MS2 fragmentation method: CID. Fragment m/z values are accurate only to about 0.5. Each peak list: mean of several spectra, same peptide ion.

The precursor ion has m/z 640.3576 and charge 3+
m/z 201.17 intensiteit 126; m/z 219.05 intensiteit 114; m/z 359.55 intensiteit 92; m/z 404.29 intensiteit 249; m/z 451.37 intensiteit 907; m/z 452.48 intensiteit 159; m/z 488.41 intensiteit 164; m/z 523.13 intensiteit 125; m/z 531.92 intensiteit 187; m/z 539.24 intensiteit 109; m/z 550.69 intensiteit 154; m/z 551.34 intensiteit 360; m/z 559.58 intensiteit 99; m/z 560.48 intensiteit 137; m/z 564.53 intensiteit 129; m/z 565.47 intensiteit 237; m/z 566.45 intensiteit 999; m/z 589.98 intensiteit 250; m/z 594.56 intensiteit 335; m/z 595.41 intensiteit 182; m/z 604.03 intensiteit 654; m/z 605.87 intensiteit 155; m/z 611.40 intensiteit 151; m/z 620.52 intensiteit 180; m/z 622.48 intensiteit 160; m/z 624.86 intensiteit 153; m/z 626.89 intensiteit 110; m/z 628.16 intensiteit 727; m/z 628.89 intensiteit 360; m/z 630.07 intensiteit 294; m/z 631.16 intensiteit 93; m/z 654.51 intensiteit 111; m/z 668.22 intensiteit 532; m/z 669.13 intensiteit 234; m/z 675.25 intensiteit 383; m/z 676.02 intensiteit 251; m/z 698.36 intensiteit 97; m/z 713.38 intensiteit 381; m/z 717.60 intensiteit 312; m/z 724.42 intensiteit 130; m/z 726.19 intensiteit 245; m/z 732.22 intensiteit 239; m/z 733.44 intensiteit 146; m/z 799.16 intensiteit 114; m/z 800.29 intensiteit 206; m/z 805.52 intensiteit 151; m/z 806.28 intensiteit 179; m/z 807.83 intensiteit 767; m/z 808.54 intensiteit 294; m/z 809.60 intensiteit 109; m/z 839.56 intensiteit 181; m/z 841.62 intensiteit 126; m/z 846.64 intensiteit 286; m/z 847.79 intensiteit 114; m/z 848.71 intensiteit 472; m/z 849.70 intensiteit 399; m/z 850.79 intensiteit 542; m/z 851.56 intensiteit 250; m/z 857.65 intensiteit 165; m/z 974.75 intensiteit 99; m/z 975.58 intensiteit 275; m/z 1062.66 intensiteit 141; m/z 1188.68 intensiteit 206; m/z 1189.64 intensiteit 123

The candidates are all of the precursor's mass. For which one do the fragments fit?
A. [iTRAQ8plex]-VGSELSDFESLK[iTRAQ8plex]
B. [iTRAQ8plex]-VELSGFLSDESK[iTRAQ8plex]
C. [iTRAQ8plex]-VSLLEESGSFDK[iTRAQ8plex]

Candidate C. Matched b and y ions per candidate: 4 for A, 4 for B and 11 for C.

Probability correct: 99%
Peaks accounted for: [(404.29, "b1"), (451.37, "y1"), (452.48, "y1 isotope"), (488.41, "b6²⁺"), (531.92, "b7²⁺"), (551.34, "b8-H2O²⁺"), (560.48, "b8²⁺"), (566.45, "y2"), (604.03, "b9²⁺"), (713.38, "y3"), (717.60, "b4"), (800.29, "y4"), (839.56, "y5-H2O"), (846.64, "b5"), (847.79, "b5 isotope"), (857.65, "y5"), (975.58, "b6"), (1062.66, "b7"), (1188.68, "b9-H2O"), (1189.64, "b9-H2O isotope")]